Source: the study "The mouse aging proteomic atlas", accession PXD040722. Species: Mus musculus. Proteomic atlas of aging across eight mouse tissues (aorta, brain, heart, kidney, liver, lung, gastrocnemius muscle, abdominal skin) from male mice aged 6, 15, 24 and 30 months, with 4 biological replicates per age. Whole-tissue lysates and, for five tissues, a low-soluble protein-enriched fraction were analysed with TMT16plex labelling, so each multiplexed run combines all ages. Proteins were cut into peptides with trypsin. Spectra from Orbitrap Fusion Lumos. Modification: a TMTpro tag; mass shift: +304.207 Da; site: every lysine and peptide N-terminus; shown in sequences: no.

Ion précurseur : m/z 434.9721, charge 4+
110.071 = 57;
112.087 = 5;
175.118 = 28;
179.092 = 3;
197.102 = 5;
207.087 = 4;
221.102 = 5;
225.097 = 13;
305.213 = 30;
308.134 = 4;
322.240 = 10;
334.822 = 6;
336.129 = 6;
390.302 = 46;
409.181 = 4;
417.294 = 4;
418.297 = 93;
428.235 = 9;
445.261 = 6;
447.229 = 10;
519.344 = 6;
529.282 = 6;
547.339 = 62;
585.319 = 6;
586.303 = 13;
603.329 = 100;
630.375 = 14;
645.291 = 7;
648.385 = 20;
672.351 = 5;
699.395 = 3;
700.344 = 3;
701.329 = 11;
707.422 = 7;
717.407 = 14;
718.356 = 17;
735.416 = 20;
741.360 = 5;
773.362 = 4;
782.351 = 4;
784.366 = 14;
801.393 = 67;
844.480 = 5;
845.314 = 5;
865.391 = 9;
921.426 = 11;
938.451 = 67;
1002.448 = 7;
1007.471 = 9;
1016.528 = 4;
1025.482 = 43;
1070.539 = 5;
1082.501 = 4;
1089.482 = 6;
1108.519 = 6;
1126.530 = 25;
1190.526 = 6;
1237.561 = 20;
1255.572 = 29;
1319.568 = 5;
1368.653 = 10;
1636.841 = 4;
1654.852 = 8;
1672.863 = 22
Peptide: IETSHM[Oxidation]DGTNRR [99%]
Mods: oxidation on M6; Calculated monoisotopic mass: 1735.8596 Da; Error: -0.2 ppm; Explained intensity: 82%; Bond coverage: 9 of 11; From protein: Nidogen-1 (Nid1, P10493); Protein positions: 1088-1099; Protein's organism: Mus musculus; Order taken from the database: G8-T9, N10-R11
Marked peaks: 175.118 y1, 445.261 y3, 603.329 y5, 718.356 y6, 865.391 y7, 1002.448 y8, 334.822 y8^3+, 1089.482 y9, 1190.526 y10, 1319.568 y11, 418.297 b1, 547.339 b2, 648.385 b3, 735.416 b4, 428.235 y3-NH3, 529.282 y4-NH3, 585.319 y5-H2O, 586.303 y5-NH3, 700.344 y6-H2O, 701.329 y6-NH3, 801.393 y7-CH4SO, 938.451 y8-CH4SO, 1025.482 y9-CH4SO, 1126.530 y10-CH4SO, 1255.572 y11-CH4SO, 630.375 b3-H2O, 717.407 b4-H2O, 1070.539 b7-CH4SO, 773.362 b11-NH3^2+, 390.302 a1, 519.344 a2, 707.422 a4, 197.102 int(SH-CO), 207.087 int(SH-H2O), 225.097 int(SH), 110.071 Imm-H, 112.087 Imm-R-NH3, 305.213 intact tag